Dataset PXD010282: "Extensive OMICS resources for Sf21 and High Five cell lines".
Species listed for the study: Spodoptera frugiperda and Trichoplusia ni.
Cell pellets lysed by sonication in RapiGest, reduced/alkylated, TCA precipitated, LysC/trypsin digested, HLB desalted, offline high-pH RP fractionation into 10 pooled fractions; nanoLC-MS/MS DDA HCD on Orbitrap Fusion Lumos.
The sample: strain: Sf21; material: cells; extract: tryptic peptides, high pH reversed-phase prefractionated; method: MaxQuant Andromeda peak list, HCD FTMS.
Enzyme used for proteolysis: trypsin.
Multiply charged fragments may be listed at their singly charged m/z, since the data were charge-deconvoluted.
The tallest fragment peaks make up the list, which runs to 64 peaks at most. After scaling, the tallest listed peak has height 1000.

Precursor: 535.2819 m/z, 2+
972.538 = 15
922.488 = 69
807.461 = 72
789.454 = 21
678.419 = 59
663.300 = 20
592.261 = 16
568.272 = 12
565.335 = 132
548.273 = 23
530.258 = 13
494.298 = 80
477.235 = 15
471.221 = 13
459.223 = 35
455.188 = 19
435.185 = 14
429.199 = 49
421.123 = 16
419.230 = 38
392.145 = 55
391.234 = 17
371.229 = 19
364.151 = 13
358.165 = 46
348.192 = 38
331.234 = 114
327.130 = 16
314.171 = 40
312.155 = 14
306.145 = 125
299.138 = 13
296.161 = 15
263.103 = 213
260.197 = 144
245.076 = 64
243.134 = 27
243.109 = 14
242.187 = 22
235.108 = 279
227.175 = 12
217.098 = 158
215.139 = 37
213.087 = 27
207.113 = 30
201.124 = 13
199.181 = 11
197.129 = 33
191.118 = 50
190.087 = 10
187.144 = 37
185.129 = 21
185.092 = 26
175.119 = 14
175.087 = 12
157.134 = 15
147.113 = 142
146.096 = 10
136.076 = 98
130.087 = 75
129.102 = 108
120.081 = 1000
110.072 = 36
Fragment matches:
m/z 147.11: y1 +K
m/z 260.20: y2 +L
m/z 331.23: y3 +A
m/z 494.30: y4 +Y
m/z 565.34: y5 +A
m/z 678.42: y6 +I
m/z 807.46: y7 +E
m/z 922.49: y8 +D
m/z 263.10: b2 +FD
m/z 392.15: b3 +E
m/z 129.10: y1-H2O
m/z 130.09: y1-NH3
m/z 242.19: y2-H2O
m/z 789.45: y7-H2O
m/z 235.11: a2
m/z 364.15: a3
m/z 157.13: int IA-CO
m/z 185.13: int IA
m/z 215.14: int EI-CO
m/z 243.13: int EI
m/z 245.08: int DE
m/z 296.16: int EIA-H2O
m/z 306.15: int AYA
m/z 314.17: int EIA
m/z 348.19: int IAY
m/z 419.23: int IAYA
m/z 429.20: int DEIA
m/z 477.24: int EIAY
m/z 120.08: Imm-F
m/z 136.08: Imm-Y
Putative peptide: FDEIAYALK
Probability correct: 99%
Alternatives: n/a
Modified residues: none
Chemical formula: C51H76N10O15
Intensity explained: 80%
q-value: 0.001
Protein: Pentatricopeptide repeat-containing protein 2, mitochondrial-like (LOC118265653, A0A2H1VPG8)
Protein positions: 323-331
Taxon: Spodoptera frugiperda